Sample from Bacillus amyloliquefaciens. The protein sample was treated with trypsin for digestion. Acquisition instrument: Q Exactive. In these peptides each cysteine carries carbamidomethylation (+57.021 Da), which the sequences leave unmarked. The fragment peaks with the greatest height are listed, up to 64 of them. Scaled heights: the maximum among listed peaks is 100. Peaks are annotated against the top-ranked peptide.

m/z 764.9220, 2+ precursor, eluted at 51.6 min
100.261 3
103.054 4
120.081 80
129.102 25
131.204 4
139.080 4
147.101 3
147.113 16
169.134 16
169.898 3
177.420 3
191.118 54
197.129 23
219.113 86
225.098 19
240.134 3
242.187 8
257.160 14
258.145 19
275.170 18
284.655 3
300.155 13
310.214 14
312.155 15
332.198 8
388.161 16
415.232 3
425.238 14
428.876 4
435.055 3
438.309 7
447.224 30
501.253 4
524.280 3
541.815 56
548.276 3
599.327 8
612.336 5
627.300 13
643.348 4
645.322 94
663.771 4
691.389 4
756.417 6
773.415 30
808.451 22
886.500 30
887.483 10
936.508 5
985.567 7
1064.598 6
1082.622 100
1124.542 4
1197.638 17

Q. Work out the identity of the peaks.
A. 147.11 y1 +K | 275.17 y2 +Q | 548.28 y5 +TGD | 645.32 y6 +P | 773.42 y7 +K | 886.50 y8 +L | 985.57 y9 +V | 1197.64 y11 +DP | 599.33 y11++ | 691.39 y13++ +AL | 219.11 b2 +FA | 332.20 b3 +L | 447.22 b4 +D | 643.35 b6 +PV | 1082.62 b10 | 541.82 b10++ | 129.10 y1-H2O | 257.16 y2-H2O | 258.15 y2-NH3 | 627.30 y6-H2O | 191.12 a2 | 169.13 int PV-CO | 197.13 int PV | 242.19 int LK | 300.16 int ALD | 310.21 int PVL | 312.16 int DPV | 425.24 int LDPV | 438.31 int PVLK | 120.08 imm. F

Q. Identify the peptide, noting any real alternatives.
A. FALDPVLKPTGDQK
Certainty: high

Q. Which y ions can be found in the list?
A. y1, y2, y5, y6, y7, y8, y9, y11 and y13.